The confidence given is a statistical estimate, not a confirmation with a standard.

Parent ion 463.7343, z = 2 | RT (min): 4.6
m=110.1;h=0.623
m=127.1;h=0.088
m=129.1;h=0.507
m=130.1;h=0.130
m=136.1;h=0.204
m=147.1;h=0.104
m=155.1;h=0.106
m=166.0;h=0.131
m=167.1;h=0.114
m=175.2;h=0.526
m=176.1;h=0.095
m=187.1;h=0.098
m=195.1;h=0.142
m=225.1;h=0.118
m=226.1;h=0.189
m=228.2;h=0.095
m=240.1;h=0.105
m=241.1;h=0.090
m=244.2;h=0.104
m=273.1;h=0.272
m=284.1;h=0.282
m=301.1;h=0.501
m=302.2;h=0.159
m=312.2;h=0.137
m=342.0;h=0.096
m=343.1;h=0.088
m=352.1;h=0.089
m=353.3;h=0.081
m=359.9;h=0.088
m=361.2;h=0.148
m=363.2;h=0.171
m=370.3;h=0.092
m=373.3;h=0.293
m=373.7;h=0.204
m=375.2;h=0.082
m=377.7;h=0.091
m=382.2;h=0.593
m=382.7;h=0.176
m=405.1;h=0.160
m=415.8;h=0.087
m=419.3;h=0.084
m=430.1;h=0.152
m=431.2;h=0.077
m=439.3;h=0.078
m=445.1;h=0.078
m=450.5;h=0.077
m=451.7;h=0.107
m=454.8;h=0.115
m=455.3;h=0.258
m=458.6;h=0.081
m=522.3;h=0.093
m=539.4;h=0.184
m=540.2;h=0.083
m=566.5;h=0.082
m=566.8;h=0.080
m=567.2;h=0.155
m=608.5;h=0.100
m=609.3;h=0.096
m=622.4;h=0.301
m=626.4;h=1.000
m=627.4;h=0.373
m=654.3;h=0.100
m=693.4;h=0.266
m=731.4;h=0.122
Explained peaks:
y1 175.2
y2 312.2
y4 539.4
y5 626.4
y6^2 382.2
b2 301.1
b3-18 370.3
a2 273.1
precursor-18^2 454.8
immonium H 110.1
y4 M+1 540.2
y5 M+1 627.4
Interpretation: YHSNLHR (0.99)
Modified residues: none | Monoisotopic mass: 925.4518 Da | Share of listed intensity explained: 39% | Bond coverage: 5 of 6 | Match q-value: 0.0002 | Source protein: Proteasome subunit beta 2 (psmB2, A9A2U7) | Location: 73-79 | Taxon: Nitrosopumilus maritimus | Order taken from the database: N4-L5

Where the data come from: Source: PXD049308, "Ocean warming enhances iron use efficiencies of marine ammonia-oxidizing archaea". organism=Nitrosopumilus maritimus SCM1. Experimental condition: strain: SCM1; material: whole cells; medium: trace metal clean medium with 1 mM ammonia. Enzymatic digestion was performed using trypsin. Analysis was carried out on Orbitrap Fusion. Expect fragment mass errors of up to 0.5 m/z.